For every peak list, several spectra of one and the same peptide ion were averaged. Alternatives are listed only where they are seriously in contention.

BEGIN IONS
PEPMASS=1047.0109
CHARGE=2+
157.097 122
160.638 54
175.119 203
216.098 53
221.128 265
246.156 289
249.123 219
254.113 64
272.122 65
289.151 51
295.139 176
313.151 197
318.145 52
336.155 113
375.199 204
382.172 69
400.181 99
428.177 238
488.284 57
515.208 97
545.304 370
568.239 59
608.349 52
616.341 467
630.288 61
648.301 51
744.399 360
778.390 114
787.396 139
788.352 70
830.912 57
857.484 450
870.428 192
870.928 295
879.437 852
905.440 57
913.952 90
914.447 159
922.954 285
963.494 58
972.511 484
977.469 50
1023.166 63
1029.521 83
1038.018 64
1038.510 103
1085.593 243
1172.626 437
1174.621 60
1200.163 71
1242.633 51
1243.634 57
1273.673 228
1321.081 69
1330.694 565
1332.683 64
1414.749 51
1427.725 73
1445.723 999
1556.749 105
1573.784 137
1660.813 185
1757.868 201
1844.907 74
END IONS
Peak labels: {"y1 +R": 175.119, "y2 +A": 246.156, "y3 +E": 375.199, "y4 +L": 488.284, "y5 +G": 545.304, "y6 +A": 616.341, "y7 +Q": 744.399, "y8 +L": 857.484, "y9 +D": 972.511, "y10 +L": 1085.593, "y11 +S": 1172.626, "y12 +T": 1273.673, "y13 +G": 1330.694, "y14 +N[+0.9840]": 1445.723, "y15 +Q": 1573.784, "y15 2+": 787.396, "y16 +S": 1660.813, "y16 2+": 830.912, "y17 +P": 1757.868, "y17 2+": 879.437, "y18 +S": 1844.907, "y18 2+": 922.954, "b2 +TF": 249.123, "b3 +S": 336.155, "b6 +PSQ": 648.301, "y14-H2O": 1427.725, "y15-NH3": 1556.749, "y15-H2O 2+": 778.390, "y17-H2O 2+": 870.428, "y17-NH3 2+": 870.928, "y18-H2O 2+": 913.952, "y18-NH3 2+": 914.447, "b3-H2O": 318.145, "b6-H2O": 630.288, "a2": 221.128, "internal SQ": 216.098, "internal SPS-H2O": 254.113, "internal SPS": 272.122, "internal PSQ-H2O": 295.139, "internal PSQ": 313.151, "internal SPSQ": 400.181, "internal PSQN[+0.9840]": 428.177}
Sequence: TFSPSQN[+0.9840]GTSLDLQAGLEAR
Reliability: confident, 99%
Modifications: deamidation on N7 | Backbone bonds with an ion: 18 of 19 | From protein: Antigen 43 (flu, P39180) | Position in protein: 985-1004 | Protein's organism: Escherichia coli

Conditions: The analysed material came from Escherichia coli. Frag. method: HCD.